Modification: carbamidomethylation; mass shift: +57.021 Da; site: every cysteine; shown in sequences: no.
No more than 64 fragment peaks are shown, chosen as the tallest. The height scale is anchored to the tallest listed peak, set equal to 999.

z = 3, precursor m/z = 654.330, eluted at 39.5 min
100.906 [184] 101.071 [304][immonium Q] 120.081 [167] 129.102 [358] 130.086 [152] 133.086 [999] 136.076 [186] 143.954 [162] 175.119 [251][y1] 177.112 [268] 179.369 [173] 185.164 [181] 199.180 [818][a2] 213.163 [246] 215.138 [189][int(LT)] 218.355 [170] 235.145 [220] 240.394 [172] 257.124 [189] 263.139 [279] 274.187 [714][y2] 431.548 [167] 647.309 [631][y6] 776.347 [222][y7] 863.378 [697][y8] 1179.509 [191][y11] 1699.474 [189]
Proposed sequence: ILTAVVQGMNASEGNSDVR - 90%
Theoretical neutral mass: 1959.9684 Da; From protein: Importin-beta N-terminal domain containing protein, expressed (LOC_Os12g38110, Q9ZWR4); Location: 175-193; Neutral mass: 1959.968 Da; Residues the ladder does not order: I1-G8, M9-A11, G14-D17

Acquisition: The sample was sourced from Oryza sativa. Conditions of this sample: material: etiolated seedlings; treatment: ethylene; dose: 10 μL/L; time: 8 h ethylene, 2-day-old seedlings; extract: GFP-Trap immunoprecipitation. Cleavage enzyme: trypsin. The instrument used was Q Exactive.